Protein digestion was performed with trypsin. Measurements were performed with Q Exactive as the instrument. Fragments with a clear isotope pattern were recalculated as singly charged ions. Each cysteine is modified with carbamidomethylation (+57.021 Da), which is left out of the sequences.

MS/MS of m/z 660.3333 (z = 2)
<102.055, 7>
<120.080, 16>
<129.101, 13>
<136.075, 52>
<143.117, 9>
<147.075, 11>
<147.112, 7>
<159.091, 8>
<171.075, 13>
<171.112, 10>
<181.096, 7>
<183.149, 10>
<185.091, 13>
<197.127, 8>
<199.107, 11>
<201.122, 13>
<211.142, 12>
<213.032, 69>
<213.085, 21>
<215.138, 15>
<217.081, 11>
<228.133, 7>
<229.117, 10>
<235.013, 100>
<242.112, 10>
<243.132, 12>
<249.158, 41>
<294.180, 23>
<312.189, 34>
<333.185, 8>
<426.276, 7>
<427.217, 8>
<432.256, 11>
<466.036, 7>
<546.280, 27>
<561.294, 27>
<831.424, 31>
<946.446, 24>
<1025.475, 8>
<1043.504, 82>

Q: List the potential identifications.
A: YLPDGNVEVTGR
How sure: 99%
Close rivals: nothing close

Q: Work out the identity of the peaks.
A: 102.055 is Imm-E, 136.075 is Imm-Y, 249.158 is a2, 333.185 is y3, 432.256 is y4, 561.294 is y5, 831.424 is y8, 946.446 is y9, 1043.504 is y10

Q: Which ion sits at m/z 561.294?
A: m/z 561.294 is identified as y5, representing the last 5 residues (EVTGR), charge 1+.

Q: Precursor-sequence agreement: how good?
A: Error in ppm: +0.2 (calculated m/z 660.3331).

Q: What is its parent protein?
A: Alpha-aminoadipate reductase (DASC09_018880, A0AAV5QI91, Saccharomycopsis crataegensis), residues 659 to 670.

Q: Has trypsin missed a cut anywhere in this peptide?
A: There are none.